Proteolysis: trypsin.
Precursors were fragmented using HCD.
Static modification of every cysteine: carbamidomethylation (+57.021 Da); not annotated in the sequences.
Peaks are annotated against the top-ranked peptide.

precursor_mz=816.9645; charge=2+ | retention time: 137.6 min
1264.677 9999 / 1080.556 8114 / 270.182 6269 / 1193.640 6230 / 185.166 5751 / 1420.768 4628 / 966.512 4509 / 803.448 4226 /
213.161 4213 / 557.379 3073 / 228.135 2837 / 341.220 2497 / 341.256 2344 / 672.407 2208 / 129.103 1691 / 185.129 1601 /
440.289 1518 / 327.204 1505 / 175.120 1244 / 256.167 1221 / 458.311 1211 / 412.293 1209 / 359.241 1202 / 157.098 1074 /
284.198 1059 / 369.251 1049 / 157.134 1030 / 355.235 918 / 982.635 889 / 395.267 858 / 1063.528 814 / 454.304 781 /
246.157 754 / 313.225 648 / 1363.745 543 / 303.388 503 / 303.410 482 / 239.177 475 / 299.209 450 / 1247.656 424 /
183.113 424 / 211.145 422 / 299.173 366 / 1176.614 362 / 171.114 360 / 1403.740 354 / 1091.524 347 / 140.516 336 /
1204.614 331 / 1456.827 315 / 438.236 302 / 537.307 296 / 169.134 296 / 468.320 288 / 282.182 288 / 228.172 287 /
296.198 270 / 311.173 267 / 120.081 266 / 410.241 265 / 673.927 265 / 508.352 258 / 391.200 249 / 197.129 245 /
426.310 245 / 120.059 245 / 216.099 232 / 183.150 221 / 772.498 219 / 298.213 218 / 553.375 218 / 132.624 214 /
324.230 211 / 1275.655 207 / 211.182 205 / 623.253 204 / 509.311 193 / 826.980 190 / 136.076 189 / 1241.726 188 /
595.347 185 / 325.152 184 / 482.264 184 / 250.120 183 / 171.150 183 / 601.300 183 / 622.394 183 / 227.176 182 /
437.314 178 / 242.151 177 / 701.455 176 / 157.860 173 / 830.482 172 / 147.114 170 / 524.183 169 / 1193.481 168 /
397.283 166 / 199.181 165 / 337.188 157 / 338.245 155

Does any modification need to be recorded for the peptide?
No modification to report.

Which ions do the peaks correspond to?
175.120: y1 +R, 246.157: y2 +A, 359.241: y3 +L, 458.311: y4 +V, 557.379: y5 +V, 672.407: y6 +D, 803.448: y7 +M, 966.512: y8 +Y, 1080.556: y9 +N, 1193.640: y10 +L, 1264.677: y11 +A, 1363.745: y12 +V, 1420.768: y13 +G, 213.161: b2 +IV, 270.182: b3 +G, 369.251: b4 +V, 440.289: b5 +A, 553.375: b6 +L, 830.482: b8 +NY, 1063.528: y9-NH3, 1176.614: y10-NH3, 1247.656: y11-NH3, 1403.740: y13-NH3, 185.166: a2, 341.256: a4, 412.293: a5, 129.103: int VG-CO, 157.098: int VG, 171.114: int VA, 228.135: int LN, 256.167: int VGV, 299.173: int ALN, 327.204: int VGVA, 341.220: int GVAL, 391.200: int LNY, 524.183: int NYMD, 136.076: Imm-Y

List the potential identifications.
IVGVALNYMDVVLAR (near certain)
Probably co-isolated: ALVAIITNPVNTCVPIAAEILKK (3+), giving 147.114: y1, 185.129: b2, 284.198: b3, 355.235: b4, 468.320: b5, 701.455: y6, 772.498: y7, 982.635: y9, 1241.726: y11, 1456.827: y13